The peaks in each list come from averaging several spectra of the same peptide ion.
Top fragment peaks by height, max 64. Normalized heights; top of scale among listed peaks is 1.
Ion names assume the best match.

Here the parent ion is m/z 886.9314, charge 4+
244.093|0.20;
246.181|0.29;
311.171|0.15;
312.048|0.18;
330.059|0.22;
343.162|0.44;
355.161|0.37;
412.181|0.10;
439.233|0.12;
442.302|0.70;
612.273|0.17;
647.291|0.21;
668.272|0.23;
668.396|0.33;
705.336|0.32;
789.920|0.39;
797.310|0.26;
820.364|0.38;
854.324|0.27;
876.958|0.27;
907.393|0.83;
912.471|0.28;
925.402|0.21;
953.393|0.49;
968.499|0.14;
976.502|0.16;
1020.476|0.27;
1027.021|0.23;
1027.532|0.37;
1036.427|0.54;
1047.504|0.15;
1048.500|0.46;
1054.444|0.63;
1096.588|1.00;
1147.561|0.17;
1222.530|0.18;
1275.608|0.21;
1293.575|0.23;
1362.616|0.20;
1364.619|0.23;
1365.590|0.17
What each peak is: 246.181 is y2 +VK | 442.302 is y4 +PV | 668.396 is y6 +PE | 1096.588 is y10 | 789.920 is y14 2+ | 876.958 is y16 2+ +SS | 912.471 is y17 2+ +A | 976.502 is y18 2+ +Q | 1027.021 is y19 2+ +T | 668.272 is b6 | 797.310 is b7 +E | 854.324 is b8 +G | 953.393 is b9 +V | 1054.444 is b10 +T | 1222.530 is b12 +PA | 1293.575 is b13 +A | 647.291 is b13 2+ | 1364.619 is b14 +A | 1036.427 is b10-H2O | 925.402 is a9 | 244.093 is int(NE) | 311.171 is int(PAAA) | 343.162 is int(ASSP) | 355.161 is int(PEQ) | 439.233 is int(PAAAQ) | 1027.532 is y19 2+ iso1
Candidates:
- DNETAHEGVTPAAAQTQASSPEQKPETTPEPVVK, secure, 99%
Modifications: none | Elemental formula: C149H238N42O58 | Theoretical neutral mass: 3543.6965 Da | Matched intensity: 69% | Bond coverage: 17 of 33 | Order not fixed by the main ion series: D1-H6, P11-A12, P21-K24, P25-T28, P29-E30, P31-V32, V33-K34

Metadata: The sample is from Escherichia coli. How were the ions fragmented? By HCD.